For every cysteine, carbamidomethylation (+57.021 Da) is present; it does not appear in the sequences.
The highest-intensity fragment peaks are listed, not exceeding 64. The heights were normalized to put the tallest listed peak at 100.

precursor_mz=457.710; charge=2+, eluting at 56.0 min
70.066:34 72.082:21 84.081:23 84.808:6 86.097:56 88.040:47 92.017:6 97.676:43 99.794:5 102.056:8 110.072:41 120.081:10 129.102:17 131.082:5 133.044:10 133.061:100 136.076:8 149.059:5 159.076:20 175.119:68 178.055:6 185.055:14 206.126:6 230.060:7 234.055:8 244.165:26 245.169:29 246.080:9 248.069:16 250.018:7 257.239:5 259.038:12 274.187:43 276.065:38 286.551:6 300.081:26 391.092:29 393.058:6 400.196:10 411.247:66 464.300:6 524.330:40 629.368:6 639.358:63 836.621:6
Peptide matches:
1. DCDLHVR, 0.99
Modified residues: only the fixed ones
Elemental formula: C36H59N13O13S
Bonds covered: 6 of 6
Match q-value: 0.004
Protein's organism: Leishmania tarentolae
Observed mass: 913.405 Da
Ion assignments:
70.066 34 ?
72.082 21 immonium V
84.081 23 ?
84.808 6 ?
86.097 56 immonium L/I
88.040 47 a1
92.017 6 ?
97.676 43 ?
99.794 5 ?
102.056 8 ?
110.072 41 immonium H
120.081 10 ?
129.102 17 ?
131.082 5 ?
133.044 10 immonium C(cam)
133.061 100 ?
136.076 8 ?
149.059 5 ?
159.076 20 ?
175.119 68 y1
178.055 6 ?
185.055 14 ?
206.126 6 ?
230.060 7 ?
234.055 8 ?
244.165 26 ?
245.169 29 ?
246.080 9 ?
248.069 16 a2
250.018 7 ?
257.239 5 ?
259.038 12 ?
274.187 43 y2
276.065 38 b2
286.551 6 ?
300.081 26 ?
391.092 29 b3
393.058 6 ?
400.196 10 y6^2
411.247 66 y3
464.300 6 ?
524.330 40 y4
629.368 6 ?
639.358 63 y5
836.621 6 ?

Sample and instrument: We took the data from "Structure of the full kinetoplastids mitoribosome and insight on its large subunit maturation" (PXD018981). The study covers Leishmania tarentolae and Trypanosoma cruzi cruzi. The proteins had been digested by trypsin. Instrument and fragmentation method: Q Exactive, HCD.